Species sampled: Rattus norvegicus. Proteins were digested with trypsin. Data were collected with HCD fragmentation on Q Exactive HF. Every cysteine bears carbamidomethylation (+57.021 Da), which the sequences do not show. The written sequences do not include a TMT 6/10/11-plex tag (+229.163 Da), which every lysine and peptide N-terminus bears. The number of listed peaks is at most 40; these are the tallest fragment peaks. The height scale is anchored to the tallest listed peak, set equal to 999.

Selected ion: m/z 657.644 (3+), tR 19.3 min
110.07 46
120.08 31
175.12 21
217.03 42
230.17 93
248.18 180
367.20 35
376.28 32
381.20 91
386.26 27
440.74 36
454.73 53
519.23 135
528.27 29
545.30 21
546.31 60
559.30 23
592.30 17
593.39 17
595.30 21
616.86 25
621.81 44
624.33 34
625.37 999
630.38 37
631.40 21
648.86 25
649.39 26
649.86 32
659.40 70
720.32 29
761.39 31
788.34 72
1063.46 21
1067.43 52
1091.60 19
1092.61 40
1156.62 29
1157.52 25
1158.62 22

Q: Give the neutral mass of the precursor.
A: Taking the proton mass 1.00728 off the m/z and then multiplying by 3 gives 1969.910 Da.

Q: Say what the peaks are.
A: 175.12 = y1 +R, 519.23 = y4 +PCS, 788.34 = y7 +PGD, 1063.46 = y9 +FQ, 624.33 = b3 +HQE, 761.39 = b4 +H, 381.20 = b4²⁺, 454.73 = b5²⁺ +F, 528.27 = b6²⁺ +F, 592.30 = b7²⁺ +Q, 110.07 = imm(H), 120.08 = imm(F), 230.17 = whole tag

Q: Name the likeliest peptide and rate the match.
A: HQEHFFQPGDPCSR (confidence 0.99)